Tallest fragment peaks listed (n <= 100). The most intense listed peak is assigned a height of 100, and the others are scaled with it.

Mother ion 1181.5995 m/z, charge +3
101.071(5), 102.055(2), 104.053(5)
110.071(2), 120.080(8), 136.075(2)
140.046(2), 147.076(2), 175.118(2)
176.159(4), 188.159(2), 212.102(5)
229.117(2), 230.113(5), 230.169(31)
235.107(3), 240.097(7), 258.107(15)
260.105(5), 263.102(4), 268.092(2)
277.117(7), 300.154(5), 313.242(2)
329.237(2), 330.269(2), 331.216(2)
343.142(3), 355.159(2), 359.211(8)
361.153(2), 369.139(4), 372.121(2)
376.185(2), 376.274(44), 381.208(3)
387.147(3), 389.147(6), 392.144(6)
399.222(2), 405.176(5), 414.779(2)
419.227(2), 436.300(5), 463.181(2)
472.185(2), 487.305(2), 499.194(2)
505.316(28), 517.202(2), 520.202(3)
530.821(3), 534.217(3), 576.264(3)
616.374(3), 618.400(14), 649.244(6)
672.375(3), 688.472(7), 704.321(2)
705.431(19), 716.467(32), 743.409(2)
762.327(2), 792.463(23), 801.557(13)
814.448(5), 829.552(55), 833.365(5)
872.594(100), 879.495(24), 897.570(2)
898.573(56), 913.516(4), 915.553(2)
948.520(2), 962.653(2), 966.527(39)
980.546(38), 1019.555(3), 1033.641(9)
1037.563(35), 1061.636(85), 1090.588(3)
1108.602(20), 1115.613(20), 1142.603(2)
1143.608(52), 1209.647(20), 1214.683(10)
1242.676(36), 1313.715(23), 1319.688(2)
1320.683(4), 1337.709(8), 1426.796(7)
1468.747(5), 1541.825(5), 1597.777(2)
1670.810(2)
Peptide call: (tmt)-EK(tmt)LC(triox)YVALDFEQEMQTAASSSSIEK(tmt)
Est. probability: 45%
Other candidates: (tmt)-EK(tmt)LC(triox)YVALDFEQEMQTAASSSSLEK(tmt), 45%
Leucine and isoleucine cannot be told apart here.
Precursor neutral mass: 3541.777 Da
Peak labels (best match): y1 at 376.274, y2 at 505.316, y3 at 618.400, y4 at 705.431, y5 at 792.463, y6 at 879.495, y7 at 966.527, y8 at 1037.563, y9 at 1108.602, y10 at 1209.647, y11 at 1337.709, y12 at 1468.747, y13 at 1597.777, b1 at 359.211, b2 at 716.467, b3 at 829.552, b4 at 980.546, b5 at 1143.608, b6 at 1242.676, b7 at 1313.715, b8 at 1426.796, b9 at 1541.825, y2-H2O at 487.305, y7-H2O at 948.520, y8-H2O at 1019.555, y9-H2O at 1090.588, y11-H2O at 1319.688, y11-NH3 at 1320.683, a1 at 331.216, a2 at 688.472, a3 at 801.557, a5 at 1115.613, a6 at 1214.683, internal-QT-H2O at 212.102, internal-LD at 229.117, internal-QT at 230.113, internal-DF-CO at 235.107, internal-EQ-H2O at 240.097, internal-EQ at 258.107, internal-MQ at 260.105, internal-DF at 263.102, internal-FE at 277.117, internal-ALD at 300.154, internal-MQT-H2O at 343.142, internal-MQT at 361.153, internal-EQE-H2O at 369.139, internal-LDF at 376.185, internal-EQE at 387.147, internal-QEM at 389.147, internal-DFE at 392.144, internal-VALD at 399.222, internal-FEQ at 405.176, internal-QEMQ at 517.202, internal-DFEQ at 520.202, internal-FEQE at 534.217, immonium Q at 101.071, immonium E at 102.055, immonium M at 104.053, immonium F at 120.080, immonium Y at 136.075, cleaved tag at 230.169

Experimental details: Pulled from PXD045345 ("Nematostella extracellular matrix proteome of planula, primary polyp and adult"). The sample was prepared from Nematostella vectensis. The study defines the extracellular matrix proteome (matrisome) of the sea anemone Nematostella vectensis and how it changes across life stages. Decellularized mesoglea from planula larvae (3 dpf), primary polyps (10 dpf) and adults was analysed in biological triplicates by TMT9plex quantitative proteomics with high pH fractionation. Sample conditions: material: decellularized mesoglea (extracellular matrix). For digestion, trypsin was used. Acquisition instrument: Q Exactive.